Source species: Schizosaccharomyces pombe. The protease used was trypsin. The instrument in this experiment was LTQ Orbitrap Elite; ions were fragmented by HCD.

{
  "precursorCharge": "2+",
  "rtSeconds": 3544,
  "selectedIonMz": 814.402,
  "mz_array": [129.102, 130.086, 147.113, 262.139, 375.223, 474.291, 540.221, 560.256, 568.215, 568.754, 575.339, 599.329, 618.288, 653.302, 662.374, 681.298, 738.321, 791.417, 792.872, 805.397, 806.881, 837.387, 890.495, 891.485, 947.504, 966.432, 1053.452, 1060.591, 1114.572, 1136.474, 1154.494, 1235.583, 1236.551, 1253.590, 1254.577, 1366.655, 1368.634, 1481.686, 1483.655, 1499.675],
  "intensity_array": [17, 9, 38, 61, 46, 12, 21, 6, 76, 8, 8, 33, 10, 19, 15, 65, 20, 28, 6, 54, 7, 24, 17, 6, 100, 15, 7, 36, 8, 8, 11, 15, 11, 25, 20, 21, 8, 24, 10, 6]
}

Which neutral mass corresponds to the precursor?
First m/z − 1.00728, then × 2: 1626.789 Da.

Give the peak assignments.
{"y1 +K": 147.113, "y2 +D": 262.139, "y3 +L": 375.223, "y4 +V": 474.291, "y5 +T": 575.339, "y6 +S": 662.374, "y7 +E": 791.417, "y9 +GV": 947.504, "y10 +L": 1060.591, "y11++ +H": 599.329, "b5": 568.215, "b6 +L": 681.298, "b7 +G": 738.321, "b8 +V": 837.387, "b9 +E": 966.432, "b10 +S": 1053.452, "b12 +TV": 1253.590, "b13 +L": 1366.655, "b14 +D": 1481.686, "y1-H2O": 129.102, "y1-NH3": 130.086, "b11-H2O++": 568.754, "b12-H2O": 1235.583, "b12-NH3": 1236.551, "b12-H2O++": 618.288, "a5": 540.221, "a6": 653.302, "precursor-H2O++": 805.397}

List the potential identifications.
(-17.03)-QFGDHLGVESTVLDK
Confidence: 99%
Runners-up: none

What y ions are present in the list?
y1, y2, y3, y4, y5, y6, y7, y9, y10 and y11.

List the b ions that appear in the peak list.
b5, b6, b7, b8, b9, b10, b12, b13 and b14.

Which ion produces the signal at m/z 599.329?
m/z: 599.329 | Ion: y11++ | Description: the last 11 residues (HLGVESTVLDK), charge 2+